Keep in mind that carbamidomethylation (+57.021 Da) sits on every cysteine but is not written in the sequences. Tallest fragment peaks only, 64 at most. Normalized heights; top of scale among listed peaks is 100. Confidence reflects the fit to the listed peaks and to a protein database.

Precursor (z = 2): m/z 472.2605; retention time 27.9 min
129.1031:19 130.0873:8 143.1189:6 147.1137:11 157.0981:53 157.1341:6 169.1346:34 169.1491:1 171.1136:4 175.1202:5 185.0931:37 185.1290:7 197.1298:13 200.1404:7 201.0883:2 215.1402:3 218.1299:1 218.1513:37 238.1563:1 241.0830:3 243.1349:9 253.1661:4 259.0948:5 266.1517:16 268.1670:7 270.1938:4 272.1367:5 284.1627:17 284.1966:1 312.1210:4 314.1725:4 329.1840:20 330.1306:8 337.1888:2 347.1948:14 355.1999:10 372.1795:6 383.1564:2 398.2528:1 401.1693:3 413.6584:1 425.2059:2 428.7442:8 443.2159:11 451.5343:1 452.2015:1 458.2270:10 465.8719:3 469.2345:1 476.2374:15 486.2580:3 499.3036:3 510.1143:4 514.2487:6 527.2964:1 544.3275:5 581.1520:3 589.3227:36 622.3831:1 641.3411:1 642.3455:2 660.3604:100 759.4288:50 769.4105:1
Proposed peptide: SPVALEEAK
P(correct): 99%
Mods: none; Molecular formula: C41H70N10O15; Monoisotopic mass: 942.5022 Da; Mass error: +4.5 ppm; Bonds covered: 8 of 8; From protein: Protein HEXIM2 (HEXIM2, Q96MH2); Location: 14-22; Organism: Homo sapiens; Measured neutral mass: 942.506 Da; Residues the ladder does not order: none
Annotation: [(129.1031, "y1-H2O"), (130.0873, "y1-NH3"), (143.1189, "int VA-CO"), (147.1137, "y1"), (157.0981, "a2"), (157.1341, "int AL-CO"), (169.1346, "int PV-CO"), (171.1136, "int VA"), (185.0931, "b2"), (185.1290, "int AL"), (197.1298, "int PV"), (200.1404, "y2-H2O"), (201.0883, "int EA"), (215.1402, "int LE-CO"), (218.1513, "y2"), (241.0830, "int EE-H2O"), (243.1349, "int LE"), (259.0948, "int EE"), (266.1517, "b3-H2O"), (268.1670, "int PVA"), (284.1627, "b3"), (284.1966, "int VAL"), (312.1210, "int EEA-H2O"), (314.1725, "int ALE"), (329.1840, "y3-H2O"), (330.1306, "int EEA"), (337.1888, "b4-H2O"), (347.1948, "y3"), (355.1999, "b4"), (372.1795, "int LEE"), (428.7442, "y8 2+"), (443.2159, "int ALEE"), (458.2270, "y4-H2O"), (476.2374, "y4"), (589.3227, "y5"), (642.3455, "y6-H2O"), (660.3604, "y6"), (759.4288, "y7")]

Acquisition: Sample from Homo sapiens. Ions fragmented via HCD.